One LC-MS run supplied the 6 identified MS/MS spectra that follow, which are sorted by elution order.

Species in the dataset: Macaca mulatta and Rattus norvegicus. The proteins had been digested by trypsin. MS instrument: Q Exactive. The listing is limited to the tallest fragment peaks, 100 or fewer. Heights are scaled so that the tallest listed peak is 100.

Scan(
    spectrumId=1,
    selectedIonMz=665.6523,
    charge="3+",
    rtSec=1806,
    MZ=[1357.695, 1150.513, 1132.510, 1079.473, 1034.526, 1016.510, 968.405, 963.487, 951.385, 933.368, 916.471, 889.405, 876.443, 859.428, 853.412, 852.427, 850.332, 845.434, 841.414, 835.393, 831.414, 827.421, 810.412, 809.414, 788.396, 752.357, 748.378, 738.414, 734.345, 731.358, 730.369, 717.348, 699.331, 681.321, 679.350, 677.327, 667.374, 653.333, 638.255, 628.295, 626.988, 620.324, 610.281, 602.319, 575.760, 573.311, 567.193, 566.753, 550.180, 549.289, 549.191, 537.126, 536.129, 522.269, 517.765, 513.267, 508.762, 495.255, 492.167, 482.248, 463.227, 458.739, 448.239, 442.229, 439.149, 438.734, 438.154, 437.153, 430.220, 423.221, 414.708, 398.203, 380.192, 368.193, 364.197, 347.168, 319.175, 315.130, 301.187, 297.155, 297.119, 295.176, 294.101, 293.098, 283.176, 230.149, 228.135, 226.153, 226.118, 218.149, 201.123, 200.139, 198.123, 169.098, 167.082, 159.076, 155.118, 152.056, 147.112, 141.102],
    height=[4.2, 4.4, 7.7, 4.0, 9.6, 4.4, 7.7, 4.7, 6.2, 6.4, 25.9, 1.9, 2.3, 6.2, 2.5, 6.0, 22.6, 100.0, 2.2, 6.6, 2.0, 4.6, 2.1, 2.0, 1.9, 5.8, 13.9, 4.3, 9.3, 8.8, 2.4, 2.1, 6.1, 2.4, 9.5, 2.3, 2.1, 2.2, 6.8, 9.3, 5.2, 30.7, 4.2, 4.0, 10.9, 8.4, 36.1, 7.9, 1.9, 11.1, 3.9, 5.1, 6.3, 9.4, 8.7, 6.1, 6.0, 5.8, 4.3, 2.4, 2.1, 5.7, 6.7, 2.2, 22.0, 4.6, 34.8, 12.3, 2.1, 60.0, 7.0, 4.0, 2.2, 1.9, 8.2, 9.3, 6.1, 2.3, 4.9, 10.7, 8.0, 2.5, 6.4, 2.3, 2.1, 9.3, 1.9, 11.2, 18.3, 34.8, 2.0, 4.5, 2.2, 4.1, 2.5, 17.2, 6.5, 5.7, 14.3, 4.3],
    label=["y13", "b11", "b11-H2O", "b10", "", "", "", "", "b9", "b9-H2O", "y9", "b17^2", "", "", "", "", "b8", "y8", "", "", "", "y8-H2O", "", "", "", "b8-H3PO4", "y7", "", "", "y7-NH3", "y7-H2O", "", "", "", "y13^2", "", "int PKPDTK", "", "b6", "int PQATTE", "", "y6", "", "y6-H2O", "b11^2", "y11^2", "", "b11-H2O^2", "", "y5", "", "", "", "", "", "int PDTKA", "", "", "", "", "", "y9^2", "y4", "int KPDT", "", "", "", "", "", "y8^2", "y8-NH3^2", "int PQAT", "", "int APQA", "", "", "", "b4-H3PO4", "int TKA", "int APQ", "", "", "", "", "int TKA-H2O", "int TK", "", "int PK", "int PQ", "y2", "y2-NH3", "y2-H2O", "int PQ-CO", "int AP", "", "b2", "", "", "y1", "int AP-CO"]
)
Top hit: SASS(+79.97)PKPDTKAPQATTEAK (good, 85%) or SAS(+79.97)SPKPDTKAPQATTEAK (speculative, 15%)
Molecular formula: C80H136N23O34P
Bond coverage: 12 of 18
Protein's organism: Macaca mulatta
Residues the ladder does not order: S1-A2, S3-K6, P7-D8, T16-E17

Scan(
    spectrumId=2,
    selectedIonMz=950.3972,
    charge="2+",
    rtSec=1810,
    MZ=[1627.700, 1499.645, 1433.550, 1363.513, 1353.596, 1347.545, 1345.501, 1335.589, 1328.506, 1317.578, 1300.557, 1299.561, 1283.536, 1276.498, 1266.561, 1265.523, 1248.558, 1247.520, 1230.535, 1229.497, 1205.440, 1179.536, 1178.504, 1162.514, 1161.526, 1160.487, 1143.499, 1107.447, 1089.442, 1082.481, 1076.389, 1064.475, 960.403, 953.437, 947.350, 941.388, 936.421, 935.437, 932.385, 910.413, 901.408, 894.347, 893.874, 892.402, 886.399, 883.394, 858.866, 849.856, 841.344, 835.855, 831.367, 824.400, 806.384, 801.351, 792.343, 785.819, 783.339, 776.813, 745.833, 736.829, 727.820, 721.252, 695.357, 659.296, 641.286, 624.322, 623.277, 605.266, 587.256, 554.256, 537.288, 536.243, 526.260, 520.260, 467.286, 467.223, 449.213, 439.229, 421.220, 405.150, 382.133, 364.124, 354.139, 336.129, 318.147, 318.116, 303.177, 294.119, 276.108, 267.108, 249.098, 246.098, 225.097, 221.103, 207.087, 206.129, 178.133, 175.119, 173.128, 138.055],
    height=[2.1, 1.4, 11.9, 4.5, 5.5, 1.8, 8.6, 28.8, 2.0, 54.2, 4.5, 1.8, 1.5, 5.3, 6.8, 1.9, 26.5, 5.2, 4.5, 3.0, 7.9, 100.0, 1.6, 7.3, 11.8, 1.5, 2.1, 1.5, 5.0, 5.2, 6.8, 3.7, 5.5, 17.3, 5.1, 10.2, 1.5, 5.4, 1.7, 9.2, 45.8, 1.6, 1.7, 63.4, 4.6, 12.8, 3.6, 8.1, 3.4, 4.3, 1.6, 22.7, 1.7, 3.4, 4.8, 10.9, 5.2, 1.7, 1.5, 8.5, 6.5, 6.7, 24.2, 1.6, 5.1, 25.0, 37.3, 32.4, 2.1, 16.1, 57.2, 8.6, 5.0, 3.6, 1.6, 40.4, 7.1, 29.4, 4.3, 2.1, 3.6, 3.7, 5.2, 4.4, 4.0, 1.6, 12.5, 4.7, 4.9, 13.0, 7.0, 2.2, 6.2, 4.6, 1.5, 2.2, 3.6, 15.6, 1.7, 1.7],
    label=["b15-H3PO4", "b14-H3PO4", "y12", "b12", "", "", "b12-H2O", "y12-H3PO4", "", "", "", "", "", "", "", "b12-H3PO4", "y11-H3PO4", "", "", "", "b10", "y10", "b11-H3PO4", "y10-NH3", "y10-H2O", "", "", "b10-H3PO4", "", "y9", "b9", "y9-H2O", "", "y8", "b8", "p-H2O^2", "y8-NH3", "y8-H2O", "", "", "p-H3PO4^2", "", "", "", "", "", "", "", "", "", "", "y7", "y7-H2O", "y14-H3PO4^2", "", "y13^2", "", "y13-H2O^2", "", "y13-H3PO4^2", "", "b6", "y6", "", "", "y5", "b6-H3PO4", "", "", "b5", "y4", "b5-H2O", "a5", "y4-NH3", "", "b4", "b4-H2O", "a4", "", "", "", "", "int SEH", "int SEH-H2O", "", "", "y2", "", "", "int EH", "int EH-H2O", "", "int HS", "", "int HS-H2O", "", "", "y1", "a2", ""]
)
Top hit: LSEHSS(+79.97)PEEEASPHQR (firm, 99%)
Molecular formula: C74H115N24O33P
Bond coverage: 12 of 15
Protein's organism: Macaca mulatta
Residues the ladder does not order: L1-E3, P13-H14

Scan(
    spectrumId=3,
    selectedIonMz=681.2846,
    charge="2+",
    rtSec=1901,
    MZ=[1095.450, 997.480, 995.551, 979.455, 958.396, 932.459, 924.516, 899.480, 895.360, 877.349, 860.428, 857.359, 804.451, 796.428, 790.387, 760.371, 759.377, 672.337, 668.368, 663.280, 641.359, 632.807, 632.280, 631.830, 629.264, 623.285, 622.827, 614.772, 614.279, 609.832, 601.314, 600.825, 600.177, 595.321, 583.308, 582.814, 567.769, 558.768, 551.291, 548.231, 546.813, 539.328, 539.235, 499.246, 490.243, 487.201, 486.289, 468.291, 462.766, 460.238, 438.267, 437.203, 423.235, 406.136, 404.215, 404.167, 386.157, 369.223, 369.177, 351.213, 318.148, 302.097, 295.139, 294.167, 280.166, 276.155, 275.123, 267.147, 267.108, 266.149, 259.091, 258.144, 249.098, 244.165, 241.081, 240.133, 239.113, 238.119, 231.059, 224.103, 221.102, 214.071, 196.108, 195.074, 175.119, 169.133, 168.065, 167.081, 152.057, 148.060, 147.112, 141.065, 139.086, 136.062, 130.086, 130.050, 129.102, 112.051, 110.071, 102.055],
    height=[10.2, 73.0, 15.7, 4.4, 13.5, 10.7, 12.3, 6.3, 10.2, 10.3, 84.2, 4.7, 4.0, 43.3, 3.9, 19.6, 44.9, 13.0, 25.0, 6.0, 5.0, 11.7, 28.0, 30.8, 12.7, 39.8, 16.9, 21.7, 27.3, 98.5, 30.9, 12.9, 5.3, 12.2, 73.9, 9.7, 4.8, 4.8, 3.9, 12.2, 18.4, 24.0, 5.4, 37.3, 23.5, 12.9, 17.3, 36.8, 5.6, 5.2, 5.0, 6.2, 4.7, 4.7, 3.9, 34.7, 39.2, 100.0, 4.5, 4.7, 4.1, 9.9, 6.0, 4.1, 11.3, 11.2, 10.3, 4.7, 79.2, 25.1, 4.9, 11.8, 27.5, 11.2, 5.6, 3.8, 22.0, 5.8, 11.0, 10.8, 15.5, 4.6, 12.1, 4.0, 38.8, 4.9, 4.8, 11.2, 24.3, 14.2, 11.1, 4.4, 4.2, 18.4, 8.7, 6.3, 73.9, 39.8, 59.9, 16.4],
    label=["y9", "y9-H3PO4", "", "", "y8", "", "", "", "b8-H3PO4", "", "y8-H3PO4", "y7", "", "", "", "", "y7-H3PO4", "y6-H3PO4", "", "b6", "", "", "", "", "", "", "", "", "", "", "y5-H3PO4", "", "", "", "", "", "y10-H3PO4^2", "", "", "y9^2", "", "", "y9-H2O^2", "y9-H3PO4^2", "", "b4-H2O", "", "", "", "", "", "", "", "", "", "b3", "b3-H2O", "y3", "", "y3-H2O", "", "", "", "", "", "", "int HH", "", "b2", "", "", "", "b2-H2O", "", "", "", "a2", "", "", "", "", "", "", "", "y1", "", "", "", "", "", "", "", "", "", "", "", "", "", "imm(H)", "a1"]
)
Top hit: EHHTSAYS(+79.97)PPR (firm, 99%)
Molecular formula: C55H81N18O21P
Bond coverage: 6 of 10
Protein's organism: Macaca mulatta
Residues the ladder does not order: E1-H2, S5-A6, Y7-S8

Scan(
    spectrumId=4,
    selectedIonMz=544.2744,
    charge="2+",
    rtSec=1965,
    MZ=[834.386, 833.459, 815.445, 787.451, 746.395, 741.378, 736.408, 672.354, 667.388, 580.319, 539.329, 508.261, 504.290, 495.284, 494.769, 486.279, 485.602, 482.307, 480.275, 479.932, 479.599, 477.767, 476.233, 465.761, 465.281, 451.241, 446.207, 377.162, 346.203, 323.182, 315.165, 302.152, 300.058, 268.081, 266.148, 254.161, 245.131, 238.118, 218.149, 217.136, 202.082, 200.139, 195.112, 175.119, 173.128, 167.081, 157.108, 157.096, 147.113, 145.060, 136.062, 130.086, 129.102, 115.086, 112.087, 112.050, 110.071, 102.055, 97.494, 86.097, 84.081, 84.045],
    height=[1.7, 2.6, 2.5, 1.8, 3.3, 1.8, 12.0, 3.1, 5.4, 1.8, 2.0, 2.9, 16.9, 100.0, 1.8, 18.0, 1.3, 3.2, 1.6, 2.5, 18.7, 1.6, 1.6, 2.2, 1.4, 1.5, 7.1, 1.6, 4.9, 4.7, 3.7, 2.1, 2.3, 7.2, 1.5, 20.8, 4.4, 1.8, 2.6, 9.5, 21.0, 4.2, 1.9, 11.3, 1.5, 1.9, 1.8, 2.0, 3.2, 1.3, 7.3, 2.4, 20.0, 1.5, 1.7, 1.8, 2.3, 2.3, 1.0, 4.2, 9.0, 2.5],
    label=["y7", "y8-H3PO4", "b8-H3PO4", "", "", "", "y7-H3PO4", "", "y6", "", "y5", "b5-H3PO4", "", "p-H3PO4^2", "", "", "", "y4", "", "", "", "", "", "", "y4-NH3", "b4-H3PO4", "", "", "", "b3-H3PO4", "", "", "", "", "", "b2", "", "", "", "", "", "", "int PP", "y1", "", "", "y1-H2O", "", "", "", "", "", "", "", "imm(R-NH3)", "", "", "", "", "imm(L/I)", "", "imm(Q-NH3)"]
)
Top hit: RPS(+79.97)QGPPIR (firm, 99%)
Molecular formula: C43H75N16O15P
Bond coverage: 5 of 8
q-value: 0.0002
Protein's organism: Macaca mulatta
Residues the ladder does not order: R1-P2, P6-I8

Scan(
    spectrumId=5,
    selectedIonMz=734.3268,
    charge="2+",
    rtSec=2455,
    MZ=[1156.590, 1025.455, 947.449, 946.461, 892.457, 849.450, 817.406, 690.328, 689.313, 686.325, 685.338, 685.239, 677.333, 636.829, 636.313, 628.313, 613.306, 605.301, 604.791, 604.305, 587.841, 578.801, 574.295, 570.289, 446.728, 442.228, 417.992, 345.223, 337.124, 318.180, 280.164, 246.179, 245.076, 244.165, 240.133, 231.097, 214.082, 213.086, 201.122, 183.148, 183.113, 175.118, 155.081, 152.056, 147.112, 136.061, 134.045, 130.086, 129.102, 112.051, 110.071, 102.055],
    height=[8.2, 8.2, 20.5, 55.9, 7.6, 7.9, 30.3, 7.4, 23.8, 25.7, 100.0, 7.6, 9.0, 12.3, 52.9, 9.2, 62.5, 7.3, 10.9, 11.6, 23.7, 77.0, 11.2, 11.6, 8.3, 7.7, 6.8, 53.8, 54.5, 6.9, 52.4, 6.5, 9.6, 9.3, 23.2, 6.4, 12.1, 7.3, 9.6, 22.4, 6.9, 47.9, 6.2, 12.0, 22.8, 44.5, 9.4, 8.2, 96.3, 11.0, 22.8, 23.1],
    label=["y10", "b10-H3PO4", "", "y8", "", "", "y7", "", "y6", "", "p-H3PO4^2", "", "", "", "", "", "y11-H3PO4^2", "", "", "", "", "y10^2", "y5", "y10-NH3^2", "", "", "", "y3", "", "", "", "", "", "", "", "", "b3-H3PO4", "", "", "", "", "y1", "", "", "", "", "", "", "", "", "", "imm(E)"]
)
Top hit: SGS(+79.97)PLEKDNDGLR (good, 95%)
Molecular formula: C56H95N18O26P
Bond coverage: 7 of 12
Residues the ladder does not order: S1-S3, P4-L5, N9-D10, G11-L12

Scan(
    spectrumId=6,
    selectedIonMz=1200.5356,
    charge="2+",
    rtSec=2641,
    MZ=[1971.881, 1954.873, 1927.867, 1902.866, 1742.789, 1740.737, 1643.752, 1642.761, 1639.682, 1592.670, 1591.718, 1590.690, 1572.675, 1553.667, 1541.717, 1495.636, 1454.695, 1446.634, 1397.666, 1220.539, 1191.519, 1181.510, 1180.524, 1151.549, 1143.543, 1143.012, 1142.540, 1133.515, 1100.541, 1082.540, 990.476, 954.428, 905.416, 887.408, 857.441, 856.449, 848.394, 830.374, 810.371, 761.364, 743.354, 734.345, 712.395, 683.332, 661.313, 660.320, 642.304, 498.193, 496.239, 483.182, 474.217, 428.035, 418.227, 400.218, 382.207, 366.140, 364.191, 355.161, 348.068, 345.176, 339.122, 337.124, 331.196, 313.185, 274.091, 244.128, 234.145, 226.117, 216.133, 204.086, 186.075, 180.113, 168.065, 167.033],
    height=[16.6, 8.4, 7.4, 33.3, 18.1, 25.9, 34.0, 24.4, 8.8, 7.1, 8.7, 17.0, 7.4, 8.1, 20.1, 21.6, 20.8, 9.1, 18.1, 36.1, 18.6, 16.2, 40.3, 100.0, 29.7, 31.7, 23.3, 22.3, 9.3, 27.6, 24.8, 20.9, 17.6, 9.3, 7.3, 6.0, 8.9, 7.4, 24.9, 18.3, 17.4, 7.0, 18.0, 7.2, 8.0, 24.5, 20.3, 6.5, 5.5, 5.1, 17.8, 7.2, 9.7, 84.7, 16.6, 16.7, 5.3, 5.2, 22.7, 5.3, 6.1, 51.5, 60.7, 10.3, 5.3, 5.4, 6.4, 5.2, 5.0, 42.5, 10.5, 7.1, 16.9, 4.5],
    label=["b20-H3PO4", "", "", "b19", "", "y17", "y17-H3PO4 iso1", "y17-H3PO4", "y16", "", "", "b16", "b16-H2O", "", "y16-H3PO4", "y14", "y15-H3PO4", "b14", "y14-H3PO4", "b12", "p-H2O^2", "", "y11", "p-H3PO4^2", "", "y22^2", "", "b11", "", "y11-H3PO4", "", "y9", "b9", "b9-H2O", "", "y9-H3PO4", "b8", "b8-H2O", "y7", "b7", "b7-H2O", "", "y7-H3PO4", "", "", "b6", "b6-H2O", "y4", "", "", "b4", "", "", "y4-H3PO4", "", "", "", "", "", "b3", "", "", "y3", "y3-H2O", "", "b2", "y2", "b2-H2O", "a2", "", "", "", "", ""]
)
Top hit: DKTESVTSGPMSPEGSPSKS(+79.97)PSK (firm, 98%)
Molecular formula: C95H159N26O42PS
Bond coverage: 15 of 22
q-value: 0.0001
Protein's organism: Macaca mulatta
Residues the ladder does not order: S5-V6, P10-M11, P13-E14, G15-S16, P17-K19, S22-K23